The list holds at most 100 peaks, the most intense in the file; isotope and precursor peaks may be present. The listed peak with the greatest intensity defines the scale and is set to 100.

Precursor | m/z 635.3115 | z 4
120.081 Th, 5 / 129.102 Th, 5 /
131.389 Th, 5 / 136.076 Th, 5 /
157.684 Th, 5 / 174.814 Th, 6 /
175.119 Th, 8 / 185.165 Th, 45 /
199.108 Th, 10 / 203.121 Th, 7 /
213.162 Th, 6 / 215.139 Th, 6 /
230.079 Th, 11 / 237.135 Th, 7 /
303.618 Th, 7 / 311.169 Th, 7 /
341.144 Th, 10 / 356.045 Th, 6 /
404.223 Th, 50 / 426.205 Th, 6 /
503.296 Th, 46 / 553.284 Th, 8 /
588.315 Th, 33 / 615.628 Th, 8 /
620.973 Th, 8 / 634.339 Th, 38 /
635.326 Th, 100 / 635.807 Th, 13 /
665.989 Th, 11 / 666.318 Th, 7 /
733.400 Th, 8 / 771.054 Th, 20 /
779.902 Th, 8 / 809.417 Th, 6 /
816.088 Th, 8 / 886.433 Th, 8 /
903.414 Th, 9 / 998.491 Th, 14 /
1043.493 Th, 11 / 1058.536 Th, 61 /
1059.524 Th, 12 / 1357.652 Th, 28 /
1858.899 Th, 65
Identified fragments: y1 at 175.12; int TL at 215.14; b2 at 230.08; int VH at 237.14; y3 at 404.22; b4-H2O at 426.21; y4 at 503.30; y9++ at 553.28; y17+++ at 665.99; y17+++ M+1 at 666.32; y6 at 733.40; y15++ at 886.43; b16++ at 903.41; y17++ at 998.49; y11 at 1357.65; y16 at 1858.90
Suggested sequence: NDTLVHSDVSLHDKDEVMVTQR
Conf.: 90%
Modified residues: none; Share of listed intensity explained: 39%; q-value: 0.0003; Species: Trichoplusia ni; Precursor neutral mass: 2537.217 Da; Residues whose order the peaks leave open: N1-D2, T3-V5, D8-L11, H12-D13, K14-E16, V17-M18, T20-Q21

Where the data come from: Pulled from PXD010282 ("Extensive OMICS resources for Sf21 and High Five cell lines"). Organisms in this study: Spodoptera frugiperda and Trichoplusia ni. Sample conditions: strain: High Five; material: cells; extract: tryptic peptides, high pH reversed-phase prefractionated; method: MaxQuant Andromeda peak list, HCD FTMS. The peptides result from digestion with trypsin. Peaks come from MaxQuant's processed lists, in which most multiply charged fragments are given as 1+.